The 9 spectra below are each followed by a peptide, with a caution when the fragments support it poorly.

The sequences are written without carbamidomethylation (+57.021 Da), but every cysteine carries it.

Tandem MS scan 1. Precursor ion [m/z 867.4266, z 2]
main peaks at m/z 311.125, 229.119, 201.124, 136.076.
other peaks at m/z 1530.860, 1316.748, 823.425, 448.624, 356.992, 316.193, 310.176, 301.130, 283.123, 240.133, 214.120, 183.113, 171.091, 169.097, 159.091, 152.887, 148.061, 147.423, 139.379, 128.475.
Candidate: none found

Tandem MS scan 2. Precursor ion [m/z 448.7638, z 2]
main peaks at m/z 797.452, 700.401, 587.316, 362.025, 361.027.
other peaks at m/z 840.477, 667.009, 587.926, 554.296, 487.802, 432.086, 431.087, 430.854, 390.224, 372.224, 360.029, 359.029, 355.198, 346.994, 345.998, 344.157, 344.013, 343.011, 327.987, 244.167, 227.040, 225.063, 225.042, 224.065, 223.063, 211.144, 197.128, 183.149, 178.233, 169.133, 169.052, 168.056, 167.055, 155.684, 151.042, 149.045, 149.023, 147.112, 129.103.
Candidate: VPLSQQPK
Assignment confidence: strong, 90%
Lower-ranked matches: none in contention
Mods: none
Molecular formula: C40H69N11O12
Calculated mass: 895.5127 Da
Mass error: +0.4 ppm
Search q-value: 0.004
Stretches of unproven order: S4-Q5
Assignments:
y1 147.112
y2 244.167
y3 372.224
y5 587.316
y6 700.401
y7 797.452
b2 197.128
y1-H2O 129.103
y3-NH3 355.198
y7-H2O++ 390.224
a2 169.133
int. PL-CO 183.149
int. PL 211.144
int. SQQ 344.157
int. PLSQQ 554.296

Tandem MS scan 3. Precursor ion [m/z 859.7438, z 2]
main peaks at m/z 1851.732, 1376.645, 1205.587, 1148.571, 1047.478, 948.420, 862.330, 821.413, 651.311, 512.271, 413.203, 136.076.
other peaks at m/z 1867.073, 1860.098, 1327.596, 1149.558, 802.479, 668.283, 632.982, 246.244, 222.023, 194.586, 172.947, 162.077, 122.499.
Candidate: no confident match

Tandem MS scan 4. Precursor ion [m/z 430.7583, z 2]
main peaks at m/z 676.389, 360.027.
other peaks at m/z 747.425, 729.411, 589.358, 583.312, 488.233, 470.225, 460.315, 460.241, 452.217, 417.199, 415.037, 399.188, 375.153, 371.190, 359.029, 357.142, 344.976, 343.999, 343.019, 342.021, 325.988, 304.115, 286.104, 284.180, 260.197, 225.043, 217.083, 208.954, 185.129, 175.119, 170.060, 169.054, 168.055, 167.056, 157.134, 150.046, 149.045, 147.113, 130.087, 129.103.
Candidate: LASEISIK
Assignment confidence: strong, 95%
Lower-ranked matches: none in contention
Mods: none
Molecular formula: C38H69N9O13
Calculated mass: 859.5015 Da
Mass error: +0.7 ppm
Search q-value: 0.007
Taxon: Spodoptera frugiperda
Stretches of unproven order: I5-S6
Assignments:
y1 147.113
y2 260.197
y4 460.315
y5 589.358
y6 676.389
y7 747.425
b2 185.129
y1-H2O 129.103
y1-NH3 130.087
y7-H2O 729.411
b6-H2O 583.312
a2 157.134
int. SEIS 417.199

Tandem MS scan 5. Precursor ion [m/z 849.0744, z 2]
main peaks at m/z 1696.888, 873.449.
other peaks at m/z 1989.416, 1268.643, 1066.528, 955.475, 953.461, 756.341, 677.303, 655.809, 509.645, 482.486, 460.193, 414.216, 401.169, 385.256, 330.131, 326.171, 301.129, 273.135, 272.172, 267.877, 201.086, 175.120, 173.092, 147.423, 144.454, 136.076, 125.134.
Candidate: no confident match

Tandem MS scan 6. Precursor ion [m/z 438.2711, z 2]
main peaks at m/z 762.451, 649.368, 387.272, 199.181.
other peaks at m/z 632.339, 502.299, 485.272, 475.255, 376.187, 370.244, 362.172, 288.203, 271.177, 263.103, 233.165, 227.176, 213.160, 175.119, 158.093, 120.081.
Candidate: LLFDVLR
Assignment confidence: very strong, 98%
Lower-ranked matches: none in contention
Mods: none
Molecular formula: C42H70N10O10
Calculated mass: 874.5276 Da
Mass error: +0.0 ppm
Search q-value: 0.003
Stretches of unproven order: none
Assignments:
y1 175.119
y2 288.203
y3 387.272
y4 502.299
y5 649.368
y6 762.451
b2 227.176
y1-NH3 158.093
y2-NH3 271.177
y3-NH3 370.244
y4-NH3 485.272
y5-NH3 632.339
a2 199.181
int. VL 213.160
int. FD 263.103
int. FDV 362.172
int. LFD 376.187
int. LFDV 475.255
imm(F) 120.081

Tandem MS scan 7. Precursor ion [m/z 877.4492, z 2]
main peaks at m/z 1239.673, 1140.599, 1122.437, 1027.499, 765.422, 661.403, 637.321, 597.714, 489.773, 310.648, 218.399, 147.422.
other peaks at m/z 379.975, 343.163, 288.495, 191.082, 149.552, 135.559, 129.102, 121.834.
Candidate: unknown

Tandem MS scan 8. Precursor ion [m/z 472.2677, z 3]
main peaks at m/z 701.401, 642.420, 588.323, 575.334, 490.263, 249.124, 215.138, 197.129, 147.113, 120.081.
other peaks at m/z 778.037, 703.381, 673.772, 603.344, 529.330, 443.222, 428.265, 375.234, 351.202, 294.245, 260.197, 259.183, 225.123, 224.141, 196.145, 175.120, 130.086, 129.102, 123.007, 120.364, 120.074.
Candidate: not identified

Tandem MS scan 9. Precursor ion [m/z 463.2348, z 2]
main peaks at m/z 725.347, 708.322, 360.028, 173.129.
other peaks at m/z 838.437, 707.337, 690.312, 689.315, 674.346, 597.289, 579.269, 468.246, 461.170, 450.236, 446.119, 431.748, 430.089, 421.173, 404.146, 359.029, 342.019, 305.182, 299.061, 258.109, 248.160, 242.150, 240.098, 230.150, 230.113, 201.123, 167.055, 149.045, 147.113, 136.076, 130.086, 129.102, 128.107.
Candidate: SLQEYGTK
Assignment confidence: very strong, 99%
Lower-ranked matches: none in contention
Mods: none
Molecular formula: C40H64N10O15
Calculated mass: 924.4553 Da
Mass error: -0.2 ppm
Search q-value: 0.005
Taxon: Trichoplusia ni
Stretches of unproven order: none
Assignments:
y1 147.113
y2 248.160
y3 305.182
y4 468.246
y5 597.289
y6 725.347
y7 838.437
b2 201.123
y1-H2O 129.102
y1-NH3 130.086
y2-H2O 230.150
y4-H2O 450.236
y6-H2O 707.337
y6-NH3 708.322
a2 173.129
int. QE-CO 230.113
int. QE-H2O 240.098
int. LQ 242.150
int. QE 258.109
int. QEY 421.173
imm(Y) 136.076

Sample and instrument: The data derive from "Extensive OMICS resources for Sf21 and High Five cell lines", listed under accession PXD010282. Organisms in this study: Spodoptera frugiperda and Trichoplusia ni. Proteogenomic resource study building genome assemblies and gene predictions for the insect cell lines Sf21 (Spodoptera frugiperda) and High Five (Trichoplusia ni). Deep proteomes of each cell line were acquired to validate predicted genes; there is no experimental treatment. Digestion was done with trypsin. Multiply charged fragments may be listed at their singly charged m/z, since the data were charge-deconvoluted.